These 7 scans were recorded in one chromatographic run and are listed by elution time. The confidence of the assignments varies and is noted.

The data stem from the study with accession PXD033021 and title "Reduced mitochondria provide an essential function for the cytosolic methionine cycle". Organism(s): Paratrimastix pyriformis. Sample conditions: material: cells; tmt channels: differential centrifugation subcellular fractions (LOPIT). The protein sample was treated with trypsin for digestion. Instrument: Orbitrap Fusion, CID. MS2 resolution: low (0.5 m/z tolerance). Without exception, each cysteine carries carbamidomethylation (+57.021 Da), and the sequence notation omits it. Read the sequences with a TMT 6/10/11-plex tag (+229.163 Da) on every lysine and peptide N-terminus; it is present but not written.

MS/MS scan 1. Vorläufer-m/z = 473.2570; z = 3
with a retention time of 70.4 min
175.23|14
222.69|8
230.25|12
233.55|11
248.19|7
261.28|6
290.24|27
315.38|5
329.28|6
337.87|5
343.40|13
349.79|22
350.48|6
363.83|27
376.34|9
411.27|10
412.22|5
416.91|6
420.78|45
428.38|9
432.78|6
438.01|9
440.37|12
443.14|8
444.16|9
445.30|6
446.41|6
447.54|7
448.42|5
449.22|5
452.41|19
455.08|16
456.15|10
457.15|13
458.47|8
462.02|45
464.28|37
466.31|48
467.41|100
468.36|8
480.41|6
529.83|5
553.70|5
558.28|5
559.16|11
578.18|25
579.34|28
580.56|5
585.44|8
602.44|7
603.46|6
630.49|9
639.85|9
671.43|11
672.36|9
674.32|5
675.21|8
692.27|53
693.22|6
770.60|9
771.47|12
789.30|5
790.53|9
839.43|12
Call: VHLFNTGNMR, probability 70%; none of these, probability 30%
Assigned peaks:
175.23|14 = y(1)
222.69|8 = unknown
230.25|12 = unknown
233.55|11 = b(2)++
248.19|7 = unknown
261.28|6 = unknown
290.24|27 = unknown
315.38|5 = unknown
329.28|6 = b(1)
337.87|5 = unknown
343.40|13 = unknown
349.79|22 = unknown
350.48|6 = unknown
363.83|27 = b(4)++ or y(9)+++
376.34|9 = unknown
411.27|10 = unknown
412.22|5 = unknown
416.91|6 = unknown
420.78|45 = b(5)++
428.38|9 = unknown
432.78|6 = unknown
438.01|9 = unknown
440.37|12 = unknown
443.14|8 = unknown
444.16|9 = unknown
445.30|6 = unknown
446.41|6 = unknown
447.54|7 = unknown
448.42|5 = unknown
449.22|5 = unknown
452.41|19 = unknown
455.08|16 = unknown
456.15|10 = unknown
457.15|13 = unknown
458.47|8 = unknown
462.02|45 = unknown
464.28|37 = unknown
466.31|48 = b(2)
467.41|100 = precursor-H2O+++
468.36|8 = unknown
480.41|6 = unknown
529.83|5 = unknown
553.70|5 = unknown
558.28|5 = unknown
559.16|11 = unknown
578.18|25 = y(5)
579.34|28 = b(3)
580.56|5 = unknown
585.44|8 = unknown
602.44|7 = unknown
603.46|6 = unknown
630.49|9 = unknown
639.85|9 = unknown
671.43|11 = unknown
672.36|9 = unknown
674.32|5 = y(6)-H2O
675.21|8 = unknown
692.27|53 = y(6)
693.22|6 = y(6) M+1
770.60|9 = unknown
771.47|12 = unknown
789.30|5 = unknown
790.53|9 = unknown
839.43|12 = y(7)

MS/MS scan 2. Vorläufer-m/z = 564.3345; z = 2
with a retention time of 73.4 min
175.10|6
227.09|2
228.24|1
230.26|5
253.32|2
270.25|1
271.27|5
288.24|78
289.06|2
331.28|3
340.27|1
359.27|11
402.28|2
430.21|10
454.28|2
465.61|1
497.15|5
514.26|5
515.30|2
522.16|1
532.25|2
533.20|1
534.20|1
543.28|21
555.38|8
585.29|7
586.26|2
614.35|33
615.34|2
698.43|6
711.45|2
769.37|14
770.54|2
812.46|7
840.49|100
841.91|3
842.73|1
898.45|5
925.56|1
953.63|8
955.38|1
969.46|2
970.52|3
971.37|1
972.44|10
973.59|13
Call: EAIAPELR, probability 95%
Elemental formula: C47[13C]4H87N12[15N]O15 | Calculated mass: 1126.6549 Da | Error: -0.4 ppm
Assigned peaks:
175.10|6 = y(1)
227.09|2 = unknown
228.24|1 = unknown
230.26|5 = unknown
253.32|2 = unknown
270.25|1 = unknown
271.27|5 = y(2)-NH3
288.24|78 = y(2)
289.06|2 = unknown
331.28|3 = a(1)
340.27|1 = unknown
359.27|11 = b(1)
402.28|2 = unknown
430.21|10 = b(2)
454.28|2 = unknown
465.61|1 = unknown
497.15|5 = unknown
514.26|5 = y(4)
515.30|2 = unknown
522.16|1 = unknown
532.25|2 = unknown
533.20|1 = unknown
534.20|1 = unknown
543.28|21 = b(3)
555.38|8 = precursor-H2O++
585.29|7 = y(5)
586.26|2 = y(5) M+1
614.35|33 = b(4)
615.34|2 = b(4) M+1
698.43|6 = y(6)
711.45|2 = b(5)
769.37|14 = y(7)
770.54|2 = y(7) M+1
812.46|7 = a(6)
840.49|100 = b(6)
841.91|3 = unknown
842.73|1 = unknown
898.45|5 = unknown
925.56|1 = unknown
953.63|8 = b(7)
955.38|1 = unknown
969.46|2 = unknown
970.52|3 = unknown
971.37|1 = unknown
972.44|10 = unknown
973.59|13 = unknown

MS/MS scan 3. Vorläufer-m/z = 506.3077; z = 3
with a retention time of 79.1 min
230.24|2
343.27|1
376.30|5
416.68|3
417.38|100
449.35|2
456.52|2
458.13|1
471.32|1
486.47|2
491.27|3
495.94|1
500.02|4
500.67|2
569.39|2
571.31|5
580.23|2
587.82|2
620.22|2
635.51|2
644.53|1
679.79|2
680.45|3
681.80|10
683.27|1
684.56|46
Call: LLLDGREDK, probability 95%
Elemental formula: C61[13C]8H119N15[15N]2O20 | Calculated mass: 1515.9026 Da | Error: -0.9 ppm
Assigned peaks:
230.24|2 = unknown
343.27|1 = unknown
376.30|5 = y(1)
416.68|3 = unknown
417.38|100 = y(5)++
449.35|2 = unknown
456.52|2 = b(2)
458.13|1 = unknown
471.32|1 = unknown
486.47|2 = unknown
491.27|3 = y(2)
495.94|1 = unknown
500.02|4 = unknown
500.67|2 = unknown
569.39|2 = b(3)
571.31|5 = b(8)++
580.23|2 = unknown
587.82|2 = unknown
620.22|2 = y(3)
635.51|2 = unknown
644.53|1 = unknown
679.79|2 = unknown
680.45|3 = unknown
681.80|10 = unknown
683.27|1 = unknown
684.56|46 = b(4)

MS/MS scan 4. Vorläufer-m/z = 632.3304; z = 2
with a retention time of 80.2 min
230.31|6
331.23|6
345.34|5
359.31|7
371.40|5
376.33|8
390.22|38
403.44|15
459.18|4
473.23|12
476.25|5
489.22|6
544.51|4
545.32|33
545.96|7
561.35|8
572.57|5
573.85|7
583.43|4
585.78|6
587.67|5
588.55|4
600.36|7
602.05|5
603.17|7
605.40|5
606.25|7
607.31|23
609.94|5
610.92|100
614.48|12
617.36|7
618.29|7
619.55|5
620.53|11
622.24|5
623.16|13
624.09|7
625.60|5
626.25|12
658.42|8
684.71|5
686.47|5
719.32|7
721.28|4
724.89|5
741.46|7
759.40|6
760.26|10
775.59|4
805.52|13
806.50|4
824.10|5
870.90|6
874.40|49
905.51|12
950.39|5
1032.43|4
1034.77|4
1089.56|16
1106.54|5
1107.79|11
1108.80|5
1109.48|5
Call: EWLTDSAGR, probability 95%
Elemental formula: C52[13C]4H87N14[15N]O18 | Calculated mass: 1262.6458 Da | Error: +0.3 ppm
Assigned peaks:
230.31|6 = unknown
331.23|6 = a(1)
345.34|5 = unknown
359.31|7 = b(1)
371.40|5 = unknown
376.33|8 = unknown
390.22|38 = y(4)
403.44|15 = unknown
459.18|4 = unknown
473.23|12 = unknown
476.25|5 = unknown
489.22|6 = unknown
544.51|4 = unknown
545.32|33 = b(2)
545.96|7 = unknown
561.35|8 = unknown
572.57|5 = unknown
573.85|7 = unknown
583.43|4 = unknown
585.78|6 = unknown
587.67|5 = unknown
588.55|4 = unknown
600.36|7 = unknown
602.05|5 = unknown
603.17|7 = unknown
605.40|5 = unknown
606.25|7 = y(6)
607.31|23 = unknown
609.94|5 = unknown
610.92|100 = unknown
614.48|12 = unknown
617.36|7 = unknown
618.29|7 = unknown
619.55|5 = unknown
620.53|11 = unknown
622.24|5 = unknown
623.16|13 = precursor-H2O++
624.09|7 = unknown
625.60|5 = unknown
626.25|12 = unknown
658.42|8 = b(3)
684.71|5 = unknown
686.47|5 = unknown
719.32|7 = y(7)
721.28|4 = unknown
724.89|5 = unknown
741.46|7 = b(4)-H2O
759.40|6 = b(4)
760.26|10 = unknown
775.59|4 = unknown
805.52|13 = unknown
806.50|4 = unknown
824.10|5 = unknown
870.90|6 = unknown
874.40|49 = b(5)
905.51|12 = y(8)
950.39|5 = unknown
1032.43|4 = b(7)
1034.77|4 = unknown
1089.56|16 = b(8)
1106.54|5 = unknown
1107.79|11 = unknown
1108.80|5 = unknown
1109.48|5 = unknown

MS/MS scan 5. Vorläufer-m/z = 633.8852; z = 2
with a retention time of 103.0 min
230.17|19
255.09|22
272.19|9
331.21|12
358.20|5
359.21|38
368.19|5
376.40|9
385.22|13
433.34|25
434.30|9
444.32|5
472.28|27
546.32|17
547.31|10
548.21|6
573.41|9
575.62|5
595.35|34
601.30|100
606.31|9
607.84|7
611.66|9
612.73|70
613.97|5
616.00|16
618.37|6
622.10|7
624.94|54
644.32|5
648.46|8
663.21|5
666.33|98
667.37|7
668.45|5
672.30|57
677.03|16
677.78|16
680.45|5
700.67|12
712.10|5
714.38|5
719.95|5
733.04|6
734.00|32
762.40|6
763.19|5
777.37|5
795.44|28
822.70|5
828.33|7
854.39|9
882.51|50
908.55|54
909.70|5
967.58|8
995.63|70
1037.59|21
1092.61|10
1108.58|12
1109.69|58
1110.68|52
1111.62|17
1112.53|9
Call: LPLLEEAPR, probability 55%; none of these, probability 45%
Assigned peaks:
230.17|19 = unknown
255.09|22 = y(2)-NH3
272.19|9 = y(2)
331.21|12 = unknown
358.20|5 = unknown
359.21|38 = unknown
368.19|5 = unknown
376.40|9 = unknown
385.22|13 = unknown
433.34|25 = unknown
434.30|9 = unknown
444.32|5 = unknown
472.28|27 = y(4)
546.32|17 = unknown
547.31|10 = unknown
548.21|6 = unknown
573.41|9 = unknown
575.62|5 = unknown
595.35|34 = unknown
601.30|100 = y(5)
606.31|9 = unknown
607.84|7 = unknown
611.66|9 = unknown
612.73|70 = unknown
613.97|5 = unknown
616.00|16 = unknown
618.37|6 = unknown
622.10|7 = unknown
624.94|54 = precursor-H2O++
644.32|5 = unknown
648.46|8 = b(4)-H2O
663.21|5 = unknown
666.33|98 = unknown
667.37|7 = unknown
668.45|5 = unknown
672.30|57 = unknown
677.03|16 = unknown
677.78|16 = unknown
680.45|5 = unknown
700.67|12 = unknown
712.10|5 = unknown
714.38|5 = y(6)
719.95|5 = unknown
733.04|6 = unknown
734.00|32 = unknown
762.40|6 = unknown
763.19|5 = unknown
777.37|5 = unknown
795.44|28 = b(5)
822.70|5 = unknown
828.33|7 = unknown
854.39|9 = unknown
882.51|50 = unknown
908.55|54 = unknown
909.70|5 = unknown
967.58|8 = a(7)
995.63|70 = b(7)
1037.59|21 = unknown
1092.61|10 = b(8)
1108.58|12 = unknown
1109.69|58 = unknown
1110.68|52 = unknown
1111.62|17 = unknown
1112.53|9 = unknown

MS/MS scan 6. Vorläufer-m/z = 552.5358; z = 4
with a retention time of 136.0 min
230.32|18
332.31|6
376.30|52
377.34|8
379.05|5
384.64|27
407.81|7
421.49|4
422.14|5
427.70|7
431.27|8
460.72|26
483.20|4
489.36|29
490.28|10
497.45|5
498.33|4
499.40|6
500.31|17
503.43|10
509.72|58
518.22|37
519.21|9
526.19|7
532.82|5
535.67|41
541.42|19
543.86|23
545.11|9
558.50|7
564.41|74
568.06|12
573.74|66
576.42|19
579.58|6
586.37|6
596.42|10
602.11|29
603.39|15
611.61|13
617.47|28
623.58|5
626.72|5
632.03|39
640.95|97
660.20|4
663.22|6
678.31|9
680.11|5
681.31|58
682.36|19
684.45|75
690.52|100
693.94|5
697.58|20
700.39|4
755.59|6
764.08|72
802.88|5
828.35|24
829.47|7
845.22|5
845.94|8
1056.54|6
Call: unknown

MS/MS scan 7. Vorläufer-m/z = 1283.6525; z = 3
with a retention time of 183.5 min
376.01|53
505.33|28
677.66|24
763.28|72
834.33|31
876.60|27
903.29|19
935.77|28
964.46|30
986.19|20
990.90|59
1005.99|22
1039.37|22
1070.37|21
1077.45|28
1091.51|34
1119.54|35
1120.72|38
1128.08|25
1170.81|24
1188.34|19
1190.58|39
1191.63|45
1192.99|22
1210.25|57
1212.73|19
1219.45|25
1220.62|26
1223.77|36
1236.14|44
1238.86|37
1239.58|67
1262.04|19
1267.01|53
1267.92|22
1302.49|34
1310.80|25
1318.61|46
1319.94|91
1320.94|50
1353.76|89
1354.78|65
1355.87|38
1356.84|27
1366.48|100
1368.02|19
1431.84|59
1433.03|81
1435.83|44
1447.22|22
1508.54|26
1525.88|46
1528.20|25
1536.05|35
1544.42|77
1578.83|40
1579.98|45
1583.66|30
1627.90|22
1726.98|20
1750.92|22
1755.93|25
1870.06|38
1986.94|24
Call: AYGSLLQDLYGDTELSDSLFIQADQLEEEK, probability 85%; AYGSLLQDLYGDTDLSDTLFIQADQLEEEK, probability 10%
Different peptides fit this precursor.
Elemental formula: C165[13C]8H268N36[15N]2O60 | Calculated mass: 3847.9297 Da | Error: +1.5 ppm
Assigned peaks for the leading candidate:
376.01|53 = y(1)
505.33|28 = y(2)
677.66|24 = b(10)++
763.28|72 = y(4)
834.33|31 = b(6)
876.60|27 = y(5)
903.29|19 = unknown
935.77|28 = unknown
964.46|30 = unknown
986.19|20 = unknown
990.90|59 = y(15)++
1005.99|22 = unknown
1039.37|22 = unknown
1070.37|21 = b(18)-H2O++
1077.45|28 = b(8)
1091.51|34 = unknown
1119.54|35 = y(7)
1120.72|38 = unknown
1128.08|25 = unknown
1170.81|24 = unknown
1188.34|19 = unknown
1190.58|39 = y(8) or b(9)
1191.63|45 = unknown
1192.99|22 = unknown
1210.25|57 = unknown
1212.73|19 = unknown
1219.45|25 = unknown
1220.62|26 = unknown
1223.77|36 = unknown
1236.14|44 = unknown
1238.86|37 = unknown
1239.58|67 = unknown
1262.04|19 = unknown
1267.01|53 = unknown
1267.92|22 = unknown
1302.49|34 = unknown
1310.80|25 = unknown
1318.61|46 = y(9)
1319.94|91 = unknown
1320.94|50 = unknown
1353.76|89 = b(10)
1354.78|65 = b(10) M+1
1355.87|38 = unknown
1356.84|27 = unknown
1366.48|100 = unknown
1368.02|19 = unknown
1431.84|59 = y(10)
1433.03|81 = unknown
1435.83|44 = unknown
1447.22|22 = unknown
1508.54|26 = y(24)++
1525.88|46 = b(12)
1528.20|25 = unknown
1536.05|35 = unknown
1544.42|77 = unknown
1578.83|40 = y(11)
1579.98|45 = y(11) M+1
1583.66|30 = unknown
1627.90|22 = unknown
1726.98|20 = unknown
1750.92|22 = unknown
1755.93|25 = b(14)
1870.06|38 = unknown
1986.94|24 = unknown